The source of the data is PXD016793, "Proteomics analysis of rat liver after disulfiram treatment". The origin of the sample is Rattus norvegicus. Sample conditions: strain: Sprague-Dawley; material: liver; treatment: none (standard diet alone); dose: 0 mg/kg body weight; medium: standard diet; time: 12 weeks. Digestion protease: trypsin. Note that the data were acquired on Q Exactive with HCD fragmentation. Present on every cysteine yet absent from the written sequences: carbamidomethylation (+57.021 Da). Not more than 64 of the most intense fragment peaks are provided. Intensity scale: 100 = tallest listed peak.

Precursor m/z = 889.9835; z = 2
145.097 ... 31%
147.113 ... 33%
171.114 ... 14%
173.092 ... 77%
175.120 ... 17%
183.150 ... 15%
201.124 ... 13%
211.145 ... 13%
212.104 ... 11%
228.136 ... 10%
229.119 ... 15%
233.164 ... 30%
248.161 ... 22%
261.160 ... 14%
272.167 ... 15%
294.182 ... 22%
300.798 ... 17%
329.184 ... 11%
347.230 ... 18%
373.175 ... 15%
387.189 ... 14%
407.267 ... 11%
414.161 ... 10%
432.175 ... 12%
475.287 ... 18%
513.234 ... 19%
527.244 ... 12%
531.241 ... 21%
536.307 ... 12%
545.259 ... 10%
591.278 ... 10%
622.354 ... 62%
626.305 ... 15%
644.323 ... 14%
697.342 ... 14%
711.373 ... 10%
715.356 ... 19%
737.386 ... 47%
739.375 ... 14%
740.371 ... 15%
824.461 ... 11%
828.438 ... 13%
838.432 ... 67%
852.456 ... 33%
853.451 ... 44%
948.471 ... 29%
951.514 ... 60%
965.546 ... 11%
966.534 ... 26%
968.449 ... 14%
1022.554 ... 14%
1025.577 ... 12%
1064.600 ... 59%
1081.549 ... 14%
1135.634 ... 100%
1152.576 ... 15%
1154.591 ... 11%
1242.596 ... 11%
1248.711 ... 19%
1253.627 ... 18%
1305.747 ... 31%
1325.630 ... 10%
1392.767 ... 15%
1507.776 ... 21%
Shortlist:
1) TAVDSGIALLTN(+0.98)FQVTK (99%)
Modifications: deamidation on N12
Theoretical neutral mass: 1777.9462 Da
Share of listed intensity explained: 60%
Cleavages seen: 15 of 16
Precursor neutral mass: 1777.952 Da
Residues whose order the peaks leave open: T1-A2
What each peak is:
m/z 1135.63: y10
m/z 173.09: b2
m/z 838.43: y7
m/z 622.35: y5
m/z 951.51: y8
m/z 1064.60: y9
m/z 737.39: y6
m/z 147.11: y1
m/z 145.10: a2
m/z 1305.75: y12
m/z 248.16: y2
m/z 531.24: b6
m/z 1507.78: y14
m/z 513.23: b6-H2O
m/z 1248.71: y11
m/z 715.36: b8
m/z 347.23: y3
m/z 475.29: y4
m/z 626.31: b7-H2O
m/z 1392.77: y13
m/z 644.32: b7
m/z 697.34: b8-H2O
m/z 171.11: AV internal
m/z 387.19: b4
m/z 828.44: b9
m/z 201.12: VT internal
m/z 329.18: QVT internal
m/z 228.14: QV internal